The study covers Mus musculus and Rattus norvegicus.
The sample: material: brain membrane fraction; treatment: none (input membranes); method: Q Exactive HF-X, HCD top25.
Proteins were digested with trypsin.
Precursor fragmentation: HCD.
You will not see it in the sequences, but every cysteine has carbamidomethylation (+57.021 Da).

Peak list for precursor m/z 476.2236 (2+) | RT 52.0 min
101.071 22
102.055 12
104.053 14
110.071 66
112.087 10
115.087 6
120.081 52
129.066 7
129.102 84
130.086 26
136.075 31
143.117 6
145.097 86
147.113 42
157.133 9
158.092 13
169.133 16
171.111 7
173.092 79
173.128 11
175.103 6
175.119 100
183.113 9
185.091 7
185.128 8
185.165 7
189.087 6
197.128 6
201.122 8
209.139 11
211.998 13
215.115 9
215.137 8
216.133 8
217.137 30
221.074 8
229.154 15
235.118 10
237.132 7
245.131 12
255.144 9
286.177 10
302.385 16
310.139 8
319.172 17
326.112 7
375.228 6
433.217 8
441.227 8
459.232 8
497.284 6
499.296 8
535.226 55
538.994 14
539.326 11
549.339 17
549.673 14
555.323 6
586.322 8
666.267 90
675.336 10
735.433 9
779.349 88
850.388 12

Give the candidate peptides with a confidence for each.
- TALMNMDR, probability 0.99

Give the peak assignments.
imm. M (104.05), imm. R-NH3 (112.09), a2 (145.10), internal-AL-CO (157.13), y1-NH3 (158.09), b2 (173.09), y1 (175.12), internal-AL (185.13), internal-LM-CO (217.14), internal-LM (245.13), b3 (286.18), y4 (535.23), y5 (666.27), y6 (779.35), y7 (850.39)